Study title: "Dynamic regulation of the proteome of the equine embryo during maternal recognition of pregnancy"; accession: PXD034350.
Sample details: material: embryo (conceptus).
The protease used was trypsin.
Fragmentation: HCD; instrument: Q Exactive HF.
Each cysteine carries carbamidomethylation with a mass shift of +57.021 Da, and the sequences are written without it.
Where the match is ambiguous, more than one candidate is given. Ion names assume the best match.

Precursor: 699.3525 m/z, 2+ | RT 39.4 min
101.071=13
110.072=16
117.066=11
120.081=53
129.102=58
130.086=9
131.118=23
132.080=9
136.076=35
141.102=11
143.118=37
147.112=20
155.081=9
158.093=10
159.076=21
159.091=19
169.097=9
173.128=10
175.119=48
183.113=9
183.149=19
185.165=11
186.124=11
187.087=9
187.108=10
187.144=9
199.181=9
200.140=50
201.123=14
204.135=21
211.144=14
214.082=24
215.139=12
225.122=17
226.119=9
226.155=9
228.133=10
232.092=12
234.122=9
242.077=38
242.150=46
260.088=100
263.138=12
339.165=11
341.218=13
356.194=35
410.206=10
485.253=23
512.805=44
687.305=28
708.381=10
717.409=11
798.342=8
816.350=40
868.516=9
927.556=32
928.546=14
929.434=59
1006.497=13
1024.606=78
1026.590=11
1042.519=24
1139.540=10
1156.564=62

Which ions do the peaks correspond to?
y1 at 175.119; y3 at 485.253; y5 at 687.305; y6 at 816.350; y7 at 929.434; y8 at 1042.519; y9 at 1156.564; b2 at 242.150; b3 at 356.194; y1-NH3 at 158.093; y6-H2O at 798.342; y9-NH3 at 1139.540; b2-NH3 at 225.122; b3-NH3 at 339.165; int. NLL at 341.218; immonium Q at 101.071; immonium F at 120.081; immonium Y at 136.076

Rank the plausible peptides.
LQNLLESDYFR [0.90]

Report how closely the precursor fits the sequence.
Error in ppm: -5.9 (calculated m/z 699.3566).